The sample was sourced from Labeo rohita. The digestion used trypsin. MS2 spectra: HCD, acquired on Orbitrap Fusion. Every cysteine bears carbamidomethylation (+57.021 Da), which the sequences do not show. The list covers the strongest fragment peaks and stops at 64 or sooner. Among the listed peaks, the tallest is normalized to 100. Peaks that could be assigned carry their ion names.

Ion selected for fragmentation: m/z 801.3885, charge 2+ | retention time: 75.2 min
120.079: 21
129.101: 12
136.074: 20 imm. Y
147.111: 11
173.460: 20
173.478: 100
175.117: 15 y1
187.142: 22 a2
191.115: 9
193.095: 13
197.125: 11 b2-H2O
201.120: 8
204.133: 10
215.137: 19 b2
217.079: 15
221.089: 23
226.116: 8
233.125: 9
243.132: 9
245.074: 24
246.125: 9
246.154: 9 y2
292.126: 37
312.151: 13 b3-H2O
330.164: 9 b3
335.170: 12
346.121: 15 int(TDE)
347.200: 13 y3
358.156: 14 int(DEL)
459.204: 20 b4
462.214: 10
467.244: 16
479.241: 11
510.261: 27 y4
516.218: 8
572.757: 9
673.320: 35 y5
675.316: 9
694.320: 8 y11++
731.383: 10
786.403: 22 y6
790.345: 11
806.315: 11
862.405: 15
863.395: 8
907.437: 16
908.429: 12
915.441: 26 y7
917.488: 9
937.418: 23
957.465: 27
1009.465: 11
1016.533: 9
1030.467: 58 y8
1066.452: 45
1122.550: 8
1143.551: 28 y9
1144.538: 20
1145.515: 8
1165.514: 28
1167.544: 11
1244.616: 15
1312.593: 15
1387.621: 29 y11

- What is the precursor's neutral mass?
  Computed: 1600.762 Da. Method: (m/z − 1.00728) × 2.

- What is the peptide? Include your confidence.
  LTDELDEIYYTAR
Estimated confidence: very high, 99%
Lower-ranked matches: nothing close
Probably mixed in: GYAFVEFDNVEDAK (2+, m/z 802.37): y1 147.111, b2 221.089, b3 292.126, y4 462.214, y7 790.345, y8 937.418, y9 1066.452, y11 1312.593